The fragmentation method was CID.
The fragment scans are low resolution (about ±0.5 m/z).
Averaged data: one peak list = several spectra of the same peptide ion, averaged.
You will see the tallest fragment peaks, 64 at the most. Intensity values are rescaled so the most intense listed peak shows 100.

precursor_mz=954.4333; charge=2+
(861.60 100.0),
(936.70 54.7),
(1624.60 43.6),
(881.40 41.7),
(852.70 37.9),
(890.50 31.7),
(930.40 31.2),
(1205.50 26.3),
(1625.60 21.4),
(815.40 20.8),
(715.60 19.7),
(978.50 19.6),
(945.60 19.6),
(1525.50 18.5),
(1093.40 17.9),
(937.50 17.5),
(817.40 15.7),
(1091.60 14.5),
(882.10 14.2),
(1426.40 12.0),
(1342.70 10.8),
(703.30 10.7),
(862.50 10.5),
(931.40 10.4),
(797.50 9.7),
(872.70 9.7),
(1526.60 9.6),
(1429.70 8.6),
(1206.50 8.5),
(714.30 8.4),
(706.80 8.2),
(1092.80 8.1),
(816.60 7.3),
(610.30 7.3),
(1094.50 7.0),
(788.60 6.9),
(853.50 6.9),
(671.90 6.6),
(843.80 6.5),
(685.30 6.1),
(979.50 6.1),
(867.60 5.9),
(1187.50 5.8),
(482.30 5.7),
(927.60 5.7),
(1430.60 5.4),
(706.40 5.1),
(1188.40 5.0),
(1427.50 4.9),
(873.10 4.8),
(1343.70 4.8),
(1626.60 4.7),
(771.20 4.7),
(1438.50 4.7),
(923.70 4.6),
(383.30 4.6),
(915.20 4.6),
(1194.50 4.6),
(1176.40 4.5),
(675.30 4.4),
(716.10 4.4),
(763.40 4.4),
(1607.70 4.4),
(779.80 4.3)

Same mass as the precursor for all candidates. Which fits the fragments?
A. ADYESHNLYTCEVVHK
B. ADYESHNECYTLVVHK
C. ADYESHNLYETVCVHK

Best fit: A
b and y ion matches: 23 for A, 17 for B and 19 for C.

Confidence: firm, 99%
Assignments: 383.30 y3 | 482.30 y4 | 671.90 y11(2+) | 675.30 a6 | 685.30 b6-H2O | 703.30 b6 | 714.30 y6 | 715.60 y12(2+) | 779.80 y13(2+) | 797.50 y7-H2O | 815.40 y7 | 816.60 y7 13C | 817.40 b7 | 852.70 y14-H2O(2+) | 861.60 y14(2+) | 881.40 b15(2+) | 930.40 b8 | 931.40 b8 13C | 945.60 parent-H2O(2+) | 978.50 y8 | 979.50 y8 13C | 1091.60 y9 | 1093.40 b9 | 1094.50 b9 13C | 1176.40 b10-H2O | 1187.50 y10-H2O | 1188.40 y10-H2O 13C | 1194.50 b10 | 1205.50 y10 | 1206.50 y10 13C | 1342.70 y11 | 1343.70 y11 13C | 1426.40 b12 | 1427.50 b12 13C | 1429.70 y12 | 1430.60 y12 13C | 1525.50 b13 | 1526.60 b13 13C | 1607.70 b14-NH3 | 1624.60 b14 | 1625.60 b14 13C